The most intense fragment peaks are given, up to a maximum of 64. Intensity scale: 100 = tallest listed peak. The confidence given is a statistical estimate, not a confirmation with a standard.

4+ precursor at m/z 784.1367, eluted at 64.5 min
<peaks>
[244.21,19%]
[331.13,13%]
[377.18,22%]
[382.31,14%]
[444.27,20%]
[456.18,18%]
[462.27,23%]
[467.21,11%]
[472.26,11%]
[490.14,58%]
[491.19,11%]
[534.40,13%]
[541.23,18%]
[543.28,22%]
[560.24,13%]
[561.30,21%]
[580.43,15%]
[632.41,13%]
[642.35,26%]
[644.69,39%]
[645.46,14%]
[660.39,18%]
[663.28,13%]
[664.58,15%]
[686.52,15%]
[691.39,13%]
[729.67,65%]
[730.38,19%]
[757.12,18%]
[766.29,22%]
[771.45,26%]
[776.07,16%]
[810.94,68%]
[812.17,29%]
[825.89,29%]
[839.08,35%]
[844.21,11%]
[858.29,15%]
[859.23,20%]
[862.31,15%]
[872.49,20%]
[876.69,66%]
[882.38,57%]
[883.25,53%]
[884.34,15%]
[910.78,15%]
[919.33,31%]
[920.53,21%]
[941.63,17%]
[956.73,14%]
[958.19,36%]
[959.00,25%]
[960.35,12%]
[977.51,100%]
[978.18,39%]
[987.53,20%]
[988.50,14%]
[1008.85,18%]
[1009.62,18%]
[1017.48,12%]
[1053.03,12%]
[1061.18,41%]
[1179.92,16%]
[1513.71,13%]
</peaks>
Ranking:
* GFGDIAVDSDNKYMYGIQYIGGWKPNPK | secure, 99%
Modified residues: none | Formula: C144H209N35O42S | Mass error: +5.2 ppm | Intensity explained: 50% | Cleavages seen: 13 of 27 | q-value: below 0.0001 | Protein match: SpaA-like prealbumin fold domain-containing protein (L860_00865, A0A9X5R1J3) | Protein positions: 62-89 | Taxon: Cutibacterium granulosum | Precursor neutral mass: 3132.518 Da
Interpreted peaks:
244.21 → y2
377.18 → b4
462.27 → a5
472.26 → b5-H2O
490.14 → b5
491.19 → b5 isotope
541.23 → y14+++
543.28 → b6-H2O
561.30 → b6
580.43 → y10++
632.41 → a7
642.35 → b7-H2O
644.69 → y11++
660.39 → b7
729.67 → y13++
810.94 → y14++
839.08 → b15++
862.31 → b9
876.69 → y15++
882.38 → y23+++
958.19 → y16++
977.51 → b10 or y26+++
1179.92 → y20++
1513.71 → b14

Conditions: The sample analysed here came from Cutibacterium granulosum DSM 20700. Protein digestion was performed with trypsin. Spectra were recorded on Orbitrap Fusion Lumos using CID fragmentation. The fragment scans are low resolution (about ±0.5 m/z).